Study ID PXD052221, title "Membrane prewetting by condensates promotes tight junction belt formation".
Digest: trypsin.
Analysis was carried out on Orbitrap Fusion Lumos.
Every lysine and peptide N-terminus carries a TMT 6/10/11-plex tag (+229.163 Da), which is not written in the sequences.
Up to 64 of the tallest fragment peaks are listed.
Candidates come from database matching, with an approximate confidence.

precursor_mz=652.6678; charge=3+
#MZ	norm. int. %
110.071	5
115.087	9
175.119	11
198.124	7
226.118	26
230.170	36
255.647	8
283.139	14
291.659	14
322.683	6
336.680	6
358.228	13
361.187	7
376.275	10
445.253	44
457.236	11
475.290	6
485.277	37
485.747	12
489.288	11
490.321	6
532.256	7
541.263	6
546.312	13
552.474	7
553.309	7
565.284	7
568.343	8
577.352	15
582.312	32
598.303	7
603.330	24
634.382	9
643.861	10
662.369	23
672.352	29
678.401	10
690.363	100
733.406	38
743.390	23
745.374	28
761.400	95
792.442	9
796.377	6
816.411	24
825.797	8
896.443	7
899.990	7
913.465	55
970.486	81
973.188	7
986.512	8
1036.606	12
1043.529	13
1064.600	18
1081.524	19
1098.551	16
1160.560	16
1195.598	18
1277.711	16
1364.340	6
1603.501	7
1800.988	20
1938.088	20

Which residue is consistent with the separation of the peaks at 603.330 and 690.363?
Gap 87.033: serine (S), residue mass 87.032.

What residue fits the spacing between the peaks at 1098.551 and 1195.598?
They sit 97.047 apart, and that matches proline (P) (residue mass 97.053).

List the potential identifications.
QSTGSAPQGPAYHGVNR
Chance of being right: 99%
Runners-up: nothing close

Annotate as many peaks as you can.
110.071 is imm(H) | 175.119 is y1+ | 198.124 is internal PQ-CO | 226.118 is internal PQ | 230.170 is cleaved tag | 283.139 is internal PQG | 291.659 is y5++ | 358.228 is b1+ | 457.236 is y8++ | 485.747 is y9++ | 541.263 is y10-NH3++ | 546.312 is b3+ | 565.284 is y5-NH3+ | 582.312 is y5+ | 598.303 is y11++ | 603.330 is b4+ | 662.369 is a5+ | 672.352 is b5-H2O+ | 690.363 is b5+ | 733.406 is a6+ | 743.390 is b6-H2O+ | 745.374 is y6+ | 761.400 is b6+ | 816.411 is y7+ | 896.443 is y8-NH3+ | 913.465 is y8+ | 970.486 is y9+ | 986.512 is b8+ | 1043.529 is b9+ | 1081.524 is y10-NH3+ | 1098.551 is y10+ | 1195.598 is y11+

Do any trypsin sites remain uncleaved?
Missed sites: 0.

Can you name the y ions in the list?
y1, y5, y6, y7, y8, y9, y10 and y11.